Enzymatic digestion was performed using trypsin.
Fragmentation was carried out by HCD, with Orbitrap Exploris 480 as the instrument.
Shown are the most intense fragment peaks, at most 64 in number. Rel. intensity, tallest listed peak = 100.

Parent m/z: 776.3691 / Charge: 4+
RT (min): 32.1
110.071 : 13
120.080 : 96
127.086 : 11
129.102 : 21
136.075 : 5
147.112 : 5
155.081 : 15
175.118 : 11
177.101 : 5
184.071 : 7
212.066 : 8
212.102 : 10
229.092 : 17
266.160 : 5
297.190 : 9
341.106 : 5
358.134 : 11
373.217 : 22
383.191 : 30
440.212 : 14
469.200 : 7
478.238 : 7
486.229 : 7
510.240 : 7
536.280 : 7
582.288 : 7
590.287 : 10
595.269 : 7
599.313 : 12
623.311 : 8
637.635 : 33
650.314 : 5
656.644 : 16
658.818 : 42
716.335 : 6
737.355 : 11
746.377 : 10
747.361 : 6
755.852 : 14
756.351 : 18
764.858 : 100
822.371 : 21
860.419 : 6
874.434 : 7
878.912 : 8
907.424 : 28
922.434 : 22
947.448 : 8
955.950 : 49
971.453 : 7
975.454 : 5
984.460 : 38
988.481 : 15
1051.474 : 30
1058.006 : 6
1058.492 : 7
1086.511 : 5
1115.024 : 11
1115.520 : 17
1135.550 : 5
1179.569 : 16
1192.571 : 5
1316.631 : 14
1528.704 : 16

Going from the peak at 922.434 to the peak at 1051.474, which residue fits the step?
Gap 129.040: glutamate (E), residue mass 129.043.

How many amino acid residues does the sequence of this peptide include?
The peptide is 28 residues long.

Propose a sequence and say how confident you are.
NNEKIFQGGFGPGLDPDHKEGQNSYPTR
ID confidence: very high, 99%

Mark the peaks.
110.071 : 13 [Imm-H]
120.080 : 96 [Imm-F]
127.086 : 11 [int GP-CO]
129.102 : 21 [unknown]
136.075 : 5 [Imm-Y]
147.112 : 5 [unknown]
155.081 : 15 [int GP]
175.118 : 11 [y1+]
177.101 : 5 [unknown]
184.071 : 7 [unknown]
212.066 : 8 [b2-NH3+]
212.102 : 10 [int GPG]
229.092 : 17 [b2+]
266.160 : 5 [int HK]
297.190 : 9 [unknown]
341.106 : 5 [b3-NH3+]
358.134 : 11 [b3+]
373.217 : 22 [y3+]
383.191 : 30 [int PGLD]
440.212 : 14 [unknown]
469.200 : 7 [b4-NH3+]
478.238 : 7 [int PDHK]
486.229 : 7 [b4+]
510.240 : 7 [y13+++]
536.280 : 7 [y4+]
582.288 : 7 [b5-NH3+]
590.287 : 10 [y10++]
595.269 : 7 [int PGLDPD]
599.313 : 12 [b5+]
623.311 : 8 [y5+]
637.635 : 33 [y17+++]
650.314 : 5 [unknown]
656.644 : 16 [y18+++]
658.818 : 42 [y11++]
716.335 : 6 [y12++]
737.355 : 11 [y6+]
746.377 : 10 [b6+]
747.361 : 6 [unknown]
755.852 : 14 [y13-H2O++]
756.351 : 18 [y13-NH3++]
764.858 : 100 [y13++]
822.371 : 21 [y14++]
860.419 : 6 [unknown]
874.434 : 7 [b7+]
878.912 : 8 [y15++]
907.424 : 28 [y16++]
922.434 : 22 [y8+]
947.448 : 8 [unknown]
955.950 : 49 [y17++]
971.453 : 7 [b9-NH3+]
975.454 : 5 [y18-H2O++]
984.460 : 38 [y18++]
988.481 : 15 [b9+]
1051.474 : 30 [y9+]
1058.006 : 6 [unknown]
1058.492 : 7 [unknown]
1086.511 : 5 [y20++]
1115.024 : 11 [y21++]
1115.520 : 17 [y21++ 13C]
1135.550 : 5 [b10+]
1179.569 : 16 [y10+]
1192.571 : 5 [b11+]
1316.631 : 14 [y11+]
1528.704 : 16 [y13+]

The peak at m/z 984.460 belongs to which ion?
What appears at m/z 984.460 is y18++, namely the last 18 residues (GPGLDPDHKEGQNSYPTR), charge 2+.

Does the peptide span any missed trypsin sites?
Missed cleavage count: 2; located after K4 and K19.

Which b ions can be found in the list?
b2, b3, b4, b5, b6, b7, b9, b10 and b11.

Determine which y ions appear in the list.
y1, y3, y4, y5, y6, y8, y9, y10, y11, y12, y13, y14, y15, y16, y17, y18, y20 and y21.